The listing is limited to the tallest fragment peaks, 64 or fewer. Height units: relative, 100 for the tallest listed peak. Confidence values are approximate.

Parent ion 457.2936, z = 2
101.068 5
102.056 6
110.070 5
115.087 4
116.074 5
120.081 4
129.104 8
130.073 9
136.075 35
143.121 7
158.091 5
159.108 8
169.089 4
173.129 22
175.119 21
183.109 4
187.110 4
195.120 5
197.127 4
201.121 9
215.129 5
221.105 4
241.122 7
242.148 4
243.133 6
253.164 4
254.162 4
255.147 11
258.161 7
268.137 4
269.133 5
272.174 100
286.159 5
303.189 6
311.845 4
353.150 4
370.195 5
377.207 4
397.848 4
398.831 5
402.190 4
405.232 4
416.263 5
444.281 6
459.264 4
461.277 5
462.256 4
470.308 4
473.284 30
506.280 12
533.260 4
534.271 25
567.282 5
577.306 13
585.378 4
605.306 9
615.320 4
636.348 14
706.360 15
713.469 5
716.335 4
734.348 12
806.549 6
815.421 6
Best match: SLLRPLSK
Reliability: moderate
Annotated peaks:
| m/z | ion |
|---|---|
| 173.129 | a2 |
| 183.109 | b2-H2O |
| 201.121 | b2 |
| 444.281 | y4 |
| 470.308 | b4 |
| 713.469 | y6 |
Further peaks fit a co-eluting peptide: TRFEAEYGIQR, charge 3, m/z 457.24; its peaks: y1 175.119, y3 416.263, y4 473.284, b4 534.271, b5 605.306, y5 636.348, b6 734.348

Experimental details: The specimen is from Corynebacterium glutamicum ATCC 13032. Conditions of this sample: strain: ATCC 13032; genotype: wild type; material: cells; medium: glucose minimal medium; time: late exponential phase; treatment: regular iron; dose: 36 µM iron. Enzyme used for proteolysis: trypsin. Run on TripleTOF 6600.